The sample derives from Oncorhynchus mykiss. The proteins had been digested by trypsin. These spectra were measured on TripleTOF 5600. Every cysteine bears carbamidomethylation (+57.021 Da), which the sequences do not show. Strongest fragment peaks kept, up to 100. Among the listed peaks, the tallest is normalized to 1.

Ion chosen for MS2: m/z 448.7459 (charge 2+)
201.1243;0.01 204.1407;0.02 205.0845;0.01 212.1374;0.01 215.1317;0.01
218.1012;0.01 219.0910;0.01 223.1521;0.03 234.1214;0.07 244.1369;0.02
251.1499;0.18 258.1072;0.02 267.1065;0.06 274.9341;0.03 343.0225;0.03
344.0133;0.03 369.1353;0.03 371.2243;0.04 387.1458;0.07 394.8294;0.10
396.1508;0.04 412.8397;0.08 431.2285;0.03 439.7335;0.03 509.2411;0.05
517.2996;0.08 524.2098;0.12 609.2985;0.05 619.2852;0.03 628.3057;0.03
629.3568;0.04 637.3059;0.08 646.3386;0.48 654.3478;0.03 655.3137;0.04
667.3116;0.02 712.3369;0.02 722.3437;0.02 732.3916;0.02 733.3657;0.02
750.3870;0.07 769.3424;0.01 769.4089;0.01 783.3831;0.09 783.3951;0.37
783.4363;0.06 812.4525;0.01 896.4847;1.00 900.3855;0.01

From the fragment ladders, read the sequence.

In neutral form, the 2+ precursor at m/z 448.7459 has a mass of 895.477 Da.

y ions read from the C-terminal end; the starting point is water plus a proton (19.018):
y? 517.2996: +498.2818 = residues not identified by this step
y? 646.3386: +129.0390 = E
y? 783.3951: +137.0565 = H
Between the last y ion and the whole peptide (MH+): 113.09 = L/I

Take a proton (1.007) as the start and read the b series from the N-terminus:
b2 251.1499: +250.1426 = maybe H + L/I; order not shown
b4 509.2411: +258.0912 = tentatively E + E
b5 637.3059: +128.0648 = Q
b6 750.3870: +113.0811 = L/I
Difference between MH+ less water and the last b ion: 128.09 = K

Between the cleavages of b 509.2411 and y 517.2996, by the precursor mass: 129.05 = E

Peptide match IHEEQLK; calc. mass 895.476 Da. The steps do not tell L from I, so the letters chosen there are not shown by the ladders.

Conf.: near certain
Identified fragments:
517.2996  y4
646.3386  y5
783.3951  y6
251.1499  b2
509.2411  b4
637.3059  b5
750.3870  b6
371.2243  y3-NH3
619.2852  b5-H2O
733.3657  b6-NH3
223.1521  a2
609.2985  a5
439.7335  prec-H2O++
896.4847  prec
396.1508  int(HEE)
524.2098  int(HEEQ)